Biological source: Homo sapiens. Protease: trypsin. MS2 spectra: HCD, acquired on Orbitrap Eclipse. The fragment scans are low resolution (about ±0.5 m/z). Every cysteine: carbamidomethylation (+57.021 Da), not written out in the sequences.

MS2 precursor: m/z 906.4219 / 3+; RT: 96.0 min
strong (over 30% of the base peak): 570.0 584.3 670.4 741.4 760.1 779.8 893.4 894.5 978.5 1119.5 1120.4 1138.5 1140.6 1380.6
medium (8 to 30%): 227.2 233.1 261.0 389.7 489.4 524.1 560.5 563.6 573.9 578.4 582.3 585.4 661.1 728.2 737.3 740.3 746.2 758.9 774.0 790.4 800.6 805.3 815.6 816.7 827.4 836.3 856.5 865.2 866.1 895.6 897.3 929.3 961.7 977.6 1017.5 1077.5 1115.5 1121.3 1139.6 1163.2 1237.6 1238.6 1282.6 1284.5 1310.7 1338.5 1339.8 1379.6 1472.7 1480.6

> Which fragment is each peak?
389.7 → b7^2
560.5 → y9^2
570.0 → b10^2
584.3 → b5
585.4 → b5 13C
661.1 → b12-H2O^2
790.4 → y13^2
893.4 → y7
978.5 → b9
1119.5 → y9
1120.4 → y9 13C
1138.5 → b10
1139.6 → b10 13C
1140.6 → b20-H2O^2
1237.6 → b11
1238.6 → b11 13C
1282.6 → y10
1379.6 → y11
1480.6 → y12

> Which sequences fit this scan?
* RMPQAPPSLCVTPYPEPSECSWK (secure, 99%)